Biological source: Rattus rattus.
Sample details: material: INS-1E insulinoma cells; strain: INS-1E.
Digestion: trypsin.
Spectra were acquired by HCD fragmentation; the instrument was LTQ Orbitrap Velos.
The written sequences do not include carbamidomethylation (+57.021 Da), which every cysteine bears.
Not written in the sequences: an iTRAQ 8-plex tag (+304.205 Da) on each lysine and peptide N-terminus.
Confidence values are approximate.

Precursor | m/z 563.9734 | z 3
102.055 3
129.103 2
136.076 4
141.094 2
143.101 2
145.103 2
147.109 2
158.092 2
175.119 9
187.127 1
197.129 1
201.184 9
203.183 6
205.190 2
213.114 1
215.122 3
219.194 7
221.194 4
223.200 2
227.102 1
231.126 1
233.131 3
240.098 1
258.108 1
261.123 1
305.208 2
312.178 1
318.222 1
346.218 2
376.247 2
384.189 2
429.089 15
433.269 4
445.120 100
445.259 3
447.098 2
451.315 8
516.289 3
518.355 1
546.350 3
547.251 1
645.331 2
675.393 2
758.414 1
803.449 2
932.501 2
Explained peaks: 175.119 y1+, 445.259 y5+, 516.289 y6+, 645.331 y7+, 758.414 y8+, 376.247 b1+, 433.269 b2+, 546.350 b3+, 675.393 b4+, 803.449 b5+, 932.501 b6+, 158.092 y1-NH3+, 518.355 a3+, 102.055 immonium E, 305.208 cleaved tag
Rank 1: AGLEQELEAGVGGR [0.99]
Modified residues: only the fixed ones | Molecular formula: C64[13C]7H120N21[15N]O25 | Precursor mass error: -1.0 ppm | Explained intensity: 18% | Bonds covered: 10 of 13 | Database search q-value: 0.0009 | Observed mass: 1688.898 Da